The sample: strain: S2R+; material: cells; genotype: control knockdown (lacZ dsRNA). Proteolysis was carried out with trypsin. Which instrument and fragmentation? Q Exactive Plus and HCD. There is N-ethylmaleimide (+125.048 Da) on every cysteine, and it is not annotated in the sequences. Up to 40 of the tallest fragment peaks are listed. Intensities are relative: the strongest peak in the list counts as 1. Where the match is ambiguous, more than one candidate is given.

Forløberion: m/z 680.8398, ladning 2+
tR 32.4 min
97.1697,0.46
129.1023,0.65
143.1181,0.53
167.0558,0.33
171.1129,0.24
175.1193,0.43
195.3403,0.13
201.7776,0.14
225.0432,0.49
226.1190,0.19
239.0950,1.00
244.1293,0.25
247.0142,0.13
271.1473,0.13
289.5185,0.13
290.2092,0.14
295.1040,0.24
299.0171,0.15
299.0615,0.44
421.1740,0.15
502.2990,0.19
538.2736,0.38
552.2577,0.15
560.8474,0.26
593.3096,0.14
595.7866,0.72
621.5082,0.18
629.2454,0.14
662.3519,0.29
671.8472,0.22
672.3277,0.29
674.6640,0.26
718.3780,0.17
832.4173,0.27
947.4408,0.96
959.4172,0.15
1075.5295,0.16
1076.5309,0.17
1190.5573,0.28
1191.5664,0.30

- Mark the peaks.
  175.1193 -> y1, 502.2990 -> y4, 718.3780 -> y6, 832.4173 -> y7, 947.4408 -> y8, 1075.5295 -> y9, 538.2736 -> y9²⁺, 1190.5573 -> y10, 595.7866 -> y10²⁺, 171.1129 -> b2, 143.1181 -> a2, 672.3277 -> parent-NH3²⁺, 1076.5309 -> y9 iso1, 1191.5664 -> y10 iso1

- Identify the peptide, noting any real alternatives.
  AVDKDNSEEVVR
Estimated confidence: 99%

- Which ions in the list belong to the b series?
  b2.

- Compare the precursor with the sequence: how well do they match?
  We calculate m/z 680.8388, so the error is +1.5 ppm.

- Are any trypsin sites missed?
  Missed cleavages: 1; C-terminal to K4.